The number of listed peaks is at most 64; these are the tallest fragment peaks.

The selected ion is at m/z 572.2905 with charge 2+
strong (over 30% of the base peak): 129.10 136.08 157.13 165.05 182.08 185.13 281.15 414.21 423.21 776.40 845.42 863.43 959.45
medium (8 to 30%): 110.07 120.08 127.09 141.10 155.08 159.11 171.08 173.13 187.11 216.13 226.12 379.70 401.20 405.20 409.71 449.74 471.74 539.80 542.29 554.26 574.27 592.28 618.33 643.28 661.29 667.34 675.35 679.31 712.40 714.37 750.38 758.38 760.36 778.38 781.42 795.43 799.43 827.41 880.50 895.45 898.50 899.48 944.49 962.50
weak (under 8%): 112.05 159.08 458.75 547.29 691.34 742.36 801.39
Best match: ALSKM(+15.99)AGTSVY
Certainty: confident
Alternatives: none close
PTMs: oxidation on M5 | Chemical formula: C49H82N12O17S | Mass error: +2.0 ppm | Explained intensity: 58% | Cleavages seen: 7 of 10 | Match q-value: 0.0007 | Protein: L-serine dehydratase/L-threonine deaminase (SDS, P20132) | Position in protein: 18-28
Assigned peaks: 182.08 y1, 845.42 b9-18, 157.13 a2, 863.43 b9, 185.13 b2, 136.08 immonium Y, 423.21 b9-18(2+), 281.15 y2, 776.40 b8, 959.45 y9, 159.11 SV-28 internal, 962.50 b10, 758.38 b8-18, 944.49 b10-18, 675.35 b7, 895.45 y9-64, 799.43 b9-64, 187.11 SV internal, 898.50 b10-64, 712.40 b8-64, 618.33 b6, 379.70 b8-18(2+), 216.13 SK internal, 547.29 b5, 159.08 GT internal

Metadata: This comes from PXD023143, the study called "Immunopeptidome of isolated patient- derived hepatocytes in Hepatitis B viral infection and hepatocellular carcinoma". The origin of the sample is Homo sapiens. Sample details: extract: HLA-I bound peptides (immunoprecipitation). The peptides were not produced by a protease digestion step. Which instrument and fragmentation? Orbitrap Fusion Lumos and HCD.